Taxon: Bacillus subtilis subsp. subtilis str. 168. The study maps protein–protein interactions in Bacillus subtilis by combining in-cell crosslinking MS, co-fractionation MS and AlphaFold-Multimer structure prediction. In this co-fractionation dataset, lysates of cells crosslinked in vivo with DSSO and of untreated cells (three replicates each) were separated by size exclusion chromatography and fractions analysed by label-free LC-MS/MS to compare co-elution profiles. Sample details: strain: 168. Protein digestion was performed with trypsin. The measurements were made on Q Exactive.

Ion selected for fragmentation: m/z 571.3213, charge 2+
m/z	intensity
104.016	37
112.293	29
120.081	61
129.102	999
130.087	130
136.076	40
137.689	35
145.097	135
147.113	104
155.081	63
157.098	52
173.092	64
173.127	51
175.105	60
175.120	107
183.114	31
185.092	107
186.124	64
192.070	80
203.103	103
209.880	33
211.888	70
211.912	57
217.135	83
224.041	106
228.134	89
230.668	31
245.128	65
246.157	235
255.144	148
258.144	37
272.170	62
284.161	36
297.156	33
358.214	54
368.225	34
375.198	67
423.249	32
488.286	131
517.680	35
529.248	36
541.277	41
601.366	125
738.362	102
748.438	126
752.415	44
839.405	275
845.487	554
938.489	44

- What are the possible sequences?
  [Gln->pyro-Glu]-QGKPFILEAR, probability 0.99

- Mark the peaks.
  imm. F 120.081, y1 175.120, y2 246.157, b3 297.156, internal-PFI 358.214, y3 375.198, y7^2 423.249, y4 488.286, b5 541.277, y5 601.366, y6 748.438, y7 845.487

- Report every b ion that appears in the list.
  b3 and b5.